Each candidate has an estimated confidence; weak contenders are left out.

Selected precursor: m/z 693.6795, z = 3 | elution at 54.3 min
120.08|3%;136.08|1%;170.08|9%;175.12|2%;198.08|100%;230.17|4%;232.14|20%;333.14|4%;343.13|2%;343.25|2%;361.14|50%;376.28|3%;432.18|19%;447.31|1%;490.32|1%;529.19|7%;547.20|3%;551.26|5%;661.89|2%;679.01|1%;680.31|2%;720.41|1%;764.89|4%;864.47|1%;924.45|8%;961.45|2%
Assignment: (+229.16)-LFTESGLAETLDFGDGR with a sodium ion in place of a proton (+21.982 Da) (unlocalised) (prob. 40%); or none of these (prob. 60%)
Neutral mass: 2078.017 Da
Ion assignments:
| m/z | ion |
|---|---|
| 175.12 | y1 |
| 232.14 | y2 |
| 551.26 | y5 |
| 680.31 | y13^2+ |
| 343.25 | b1 |
| 490.32 | b2 |
| 720.41 | b4 |
| 864.47 | b6 |
| 120.08 | immonium F |
| 230.17 | whole tag |

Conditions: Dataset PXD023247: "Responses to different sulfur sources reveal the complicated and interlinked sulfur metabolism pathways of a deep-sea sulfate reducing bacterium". The sample under study is from Oceanidesulfovibrio marinus. Recorded for this sample: run type: fraction series; strain: CS1; material: cells. Proteolysis: trypsin. Instrument: Q Exactive Plus (fragmentation by HCD).